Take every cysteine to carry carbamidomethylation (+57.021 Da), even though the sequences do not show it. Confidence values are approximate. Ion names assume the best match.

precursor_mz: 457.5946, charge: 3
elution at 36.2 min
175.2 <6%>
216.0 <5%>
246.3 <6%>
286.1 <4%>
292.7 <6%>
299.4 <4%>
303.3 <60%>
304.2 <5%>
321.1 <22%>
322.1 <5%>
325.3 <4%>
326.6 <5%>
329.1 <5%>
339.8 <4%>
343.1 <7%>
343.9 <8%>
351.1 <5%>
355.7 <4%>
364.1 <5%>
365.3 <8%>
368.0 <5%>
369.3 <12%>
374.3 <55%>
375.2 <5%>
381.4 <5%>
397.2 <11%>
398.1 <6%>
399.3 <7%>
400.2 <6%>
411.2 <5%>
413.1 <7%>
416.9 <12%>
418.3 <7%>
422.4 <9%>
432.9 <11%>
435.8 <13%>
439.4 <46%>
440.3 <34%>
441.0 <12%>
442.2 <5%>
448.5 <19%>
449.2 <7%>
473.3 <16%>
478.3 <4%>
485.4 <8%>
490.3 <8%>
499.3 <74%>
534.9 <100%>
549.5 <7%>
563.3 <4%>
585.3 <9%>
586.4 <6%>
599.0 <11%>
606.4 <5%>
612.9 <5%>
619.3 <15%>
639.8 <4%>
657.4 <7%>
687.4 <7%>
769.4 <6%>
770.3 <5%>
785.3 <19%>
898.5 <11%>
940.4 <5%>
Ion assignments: 175.2 is y1 +R, 246.3 is y2 +A, 303.3 is y3 +G, 374.3 is y4 +A, 473.3 is y5 +V, 657.4 is y7 +AL, 585.3 is b5, 785.3 is b7 +EA, 898.5 is b8 +L, 499.3 is b9^2+ +V, 534.9 is b10^2+ +A, 563.3 is b11^2+ +G, 599.0 is b12^2+ +A, 375.2 is y4 isotope
Proposed sequence: KEDLVEALVAGAR
Conf.: secure
Close rivals: none close
PTMs: none
Formula: C59H103N17O20
Mass error: +4.0 ppm
Bonds covered: 8 of 12
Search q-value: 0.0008
Protein match: Uncharacterized protein (Tb03.48K5.840, Q582N1)
Order not fixed by the main ion series: K1-V5

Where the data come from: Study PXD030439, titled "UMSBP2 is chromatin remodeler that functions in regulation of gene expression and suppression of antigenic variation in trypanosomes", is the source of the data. Sampled organism(s): Trypanosoma brucei. Recorded for this sample: material: cell lysate; treatment: affinity pull-down with TbUMSBP2 bait; extract: high-salt eluate, SDS-PAGE gel band, tryptic digest. Protein cleavage by trypsin. Mass spectrometer LTQ Orbitrap, fragmentation CID. Fragment masses are of low resolution, good to about 0.5 m/z.